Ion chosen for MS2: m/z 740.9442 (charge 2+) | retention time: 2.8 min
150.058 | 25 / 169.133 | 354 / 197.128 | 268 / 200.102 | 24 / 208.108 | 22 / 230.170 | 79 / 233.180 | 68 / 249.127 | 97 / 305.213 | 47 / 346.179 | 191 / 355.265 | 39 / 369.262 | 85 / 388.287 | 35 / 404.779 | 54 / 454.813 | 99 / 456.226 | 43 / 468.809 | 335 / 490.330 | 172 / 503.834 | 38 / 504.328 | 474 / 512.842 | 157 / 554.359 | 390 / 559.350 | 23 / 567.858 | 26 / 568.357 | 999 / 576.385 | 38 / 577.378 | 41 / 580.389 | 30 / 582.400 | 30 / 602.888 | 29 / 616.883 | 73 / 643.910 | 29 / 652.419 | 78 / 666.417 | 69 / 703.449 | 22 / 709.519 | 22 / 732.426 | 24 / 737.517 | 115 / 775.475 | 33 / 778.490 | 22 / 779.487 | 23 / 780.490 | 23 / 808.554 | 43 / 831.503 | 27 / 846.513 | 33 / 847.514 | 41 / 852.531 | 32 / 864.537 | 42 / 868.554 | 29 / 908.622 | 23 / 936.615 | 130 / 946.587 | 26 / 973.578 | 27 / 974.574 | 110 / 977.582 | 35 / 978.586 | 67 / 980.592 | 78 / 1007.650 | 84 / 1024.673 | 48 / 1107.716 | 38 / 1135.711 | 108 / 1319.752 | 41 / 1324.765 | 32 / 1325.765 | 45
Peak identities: 568.357 is b5²⁺; 504.328 is b4²⁺; 169.133 is int(PV-CO); 197.128 is int(PV); 346.179 is y3; 936.615 is b3; 737.517 is b1; 1135.711 is b5; 249.127 is y2; 1007.650 is b4; 616.883 is b6²⁺; 666.417 is b7²⁺; 305.213 is tag ion; 456.226 is y4-H2O; 808.554 is b2; 1107.716 is a5; 150.058 is y1; 200.102 is int(AQ); 732.426 is prec-NH3²⁺; 908.622 is a3; 559.350 is b5-H2O²⁺; 709.519 is a1
Peptide matches:
* [+304.2071]-K[+304.2071]AQAQPVM (99%)
Modifications: a TMTpro tag on the N-terminus and a TMTpro tag on K1
Molecular formula: C53[13C]14H115N13[15N]4O17S
Monoisotopic mass: 1479.8729 Da
Explained intensity: 55%
Cleavages seen: 7 of 7
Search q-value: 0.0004
Protein: ATP synthase peripheral stalk subunit b, mitochondrial (ATP5PB, P24539)
Protein positions: 249-256
Species: Homo sapiens
Order taken from the database: none

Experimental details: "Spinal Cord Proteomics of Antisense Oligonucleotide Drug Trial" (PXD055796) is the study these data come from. Taxonomy: Homo sapiens. Sample details: run type: fraction series; material: spinal cord tissue; extract: high-pH reversed-phase peptide fraction; fraction: 05. Digestion was done with trypsin. MS2 spectra: HCD, acquired on Orbitrap Astral.